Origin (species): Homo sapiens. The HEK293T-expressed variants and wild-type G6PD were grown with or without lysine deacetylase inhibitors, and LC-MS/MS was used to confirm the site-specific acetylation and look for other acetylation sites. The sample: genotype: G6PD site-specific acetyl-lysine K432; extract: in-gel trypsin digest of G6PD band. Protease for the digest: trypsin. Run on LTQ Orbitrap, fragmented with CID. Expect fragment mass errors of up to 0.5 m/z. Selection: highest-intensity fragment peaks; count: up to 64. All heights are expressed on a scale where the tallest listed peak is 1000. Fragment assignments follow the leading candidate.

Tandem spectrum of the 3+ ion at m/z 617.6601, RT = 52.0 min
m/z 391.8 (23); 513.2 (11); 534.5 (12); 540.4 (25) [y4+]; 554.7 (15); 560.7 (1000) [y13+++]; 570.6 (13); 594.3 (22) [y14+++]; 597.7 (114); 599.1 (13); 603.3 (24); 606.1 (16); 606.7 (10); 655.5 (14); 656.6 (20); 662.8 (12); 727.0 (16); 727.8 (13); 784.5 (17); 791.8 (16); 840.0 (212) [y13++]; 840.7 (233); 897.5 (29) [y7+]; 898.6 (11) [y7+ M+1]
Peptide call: ATPEEK(+57.02)LKLEDFFAR (prob. 0.45) / ATPEE(+57.02)KLKLEDFFAR (prob. 0.15) / ATPEEKLK(+57.02)LEDFFAR (prob. 0.10)
The site of the modification is ambiguous.